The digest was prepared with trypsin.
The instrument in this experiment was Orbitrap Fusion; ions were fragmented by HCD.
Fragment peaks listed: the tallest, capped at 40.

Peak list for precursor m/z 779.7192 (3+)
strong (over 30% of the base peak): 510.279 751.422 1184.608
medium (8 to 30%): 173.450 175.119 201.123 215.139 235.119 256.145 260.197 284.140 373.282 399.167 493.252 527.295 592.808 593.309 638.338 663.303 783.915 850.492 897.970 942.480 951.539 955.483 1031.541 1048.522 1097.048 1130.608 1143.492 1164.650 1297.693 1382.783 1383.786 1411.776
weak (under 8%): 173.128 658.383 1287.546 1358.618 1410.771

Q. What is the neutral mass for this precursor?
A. 2336.136 Da. Working: subtract the proton mass 1.00728 from the m/z, then multiply by 3.

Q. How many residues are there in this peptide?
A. A total of 21 residues.

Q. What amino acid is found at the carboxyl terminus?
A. That is arginine (R).

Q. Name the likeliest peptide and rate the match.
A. GSPWDLDRMDGGVTVLQPHTR, probability 99%

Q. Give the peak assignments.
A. 510.279 [y4], 751.422 [y6], 951.539 [y8], 638.338 [y5], 955.483 [y17++], 1048.522 [y18++], 850.492 [y7], 201.123 [int VT], 897.970 [y16++], 399.167 [int PWD], 256.145 [int PW-CO], 175.119 [y1], 284.140 [int PW], 1097.048 [y19++], 1164.650 [y11], 493.252 [y4-NH3], 235.119 [int PH], 783.915 [y14++], 173.128 [int VT-CO], 1287.546 [b12]
Probable second peptide in the scan: IEQRPQGFLDIIK (2+), giving 260.197 [y2], 373.282 [y3], 527.295 [b4], 1184.608 [b10], 1297.693 [b11], 1410.771 [b12]